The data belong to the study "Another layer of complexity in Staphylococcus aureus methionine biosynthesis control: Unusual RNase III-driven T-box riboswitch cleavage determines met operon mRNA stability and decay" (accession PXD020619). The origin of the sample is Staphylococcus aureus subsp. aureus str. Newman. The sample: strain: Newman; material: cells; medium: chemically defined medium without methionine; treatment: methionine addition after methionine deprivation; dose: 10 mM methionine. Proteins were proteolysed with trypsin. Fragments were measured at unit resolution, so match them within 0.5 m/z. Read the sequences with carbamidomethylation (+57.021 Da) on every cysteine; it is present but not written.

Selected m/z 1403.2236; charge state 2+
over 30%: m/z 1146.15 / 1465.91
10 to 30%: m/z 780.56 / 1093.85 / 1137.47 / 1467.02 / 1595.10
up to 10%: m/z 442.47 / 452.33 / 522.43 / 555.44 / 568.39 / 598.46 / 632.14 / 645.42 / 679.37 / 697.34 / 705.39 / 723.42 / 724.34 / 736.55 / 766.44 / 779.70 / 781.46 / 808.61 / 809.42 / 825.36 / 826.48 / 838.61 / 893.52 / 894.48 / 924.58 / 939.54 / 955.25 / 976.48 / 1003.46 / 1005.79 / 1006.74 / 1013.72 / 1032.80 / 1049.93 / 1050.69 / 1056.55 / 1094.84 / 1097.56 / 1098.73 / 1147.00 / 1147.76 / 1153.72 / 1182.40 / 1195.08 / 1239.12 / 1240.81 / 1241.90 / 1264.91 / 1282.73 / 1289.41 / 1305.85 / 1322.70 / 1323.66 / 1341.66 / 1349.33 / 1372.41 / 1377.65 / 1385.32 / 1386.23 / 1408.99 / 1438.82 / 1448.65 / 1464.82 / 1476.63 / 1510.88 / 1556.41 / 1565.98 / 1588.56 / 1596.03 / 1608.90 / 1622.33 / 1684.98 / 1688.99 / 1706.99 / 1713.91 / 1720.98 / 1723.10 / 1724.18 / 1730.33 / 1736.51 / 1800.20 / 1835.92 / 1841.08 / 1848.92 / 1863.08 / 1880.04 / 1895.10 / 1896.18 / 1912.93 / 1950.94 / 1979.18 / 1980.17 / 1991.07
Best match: EISSVPENNLQEPQFSLLGPALEASK[Label:13C(6)15N(2)]
Posterior probability: 99%
Modified residues: a heavy SILAC label on K26; Chemical formula: C117[13C]6H197N29[15N]2O43; Monoisotopic mass: 2804.4324 Da; Bonds covered: 11 of 25; Source protein: DUF4393 domain-containing protein (NWMN_0274, A0A0H3KFS4); Precursor neutral mass: 2804.433 Da; Order not shown by the fragments: E1-L10, P13-Q14, P20-A21, E23-K26
Annotation: y4 at 442.47, y5 at 555.44, y7 at 723.42, y8 at 780.56, y9 at 893.52, y10 at 1006.74, y11 at 1093.85, y12 at 1240.81, y14 at 1465.91, y15 at 1595.10, y16 at 1723.10, b17 at 1912.93, b12-H2O at 1322.70, y8+i at 781.46, y9+i at 894.48, y11+i at 1094.84, y12+i at 1241.90, y14+i at 1467.02, y15+i at 1596.03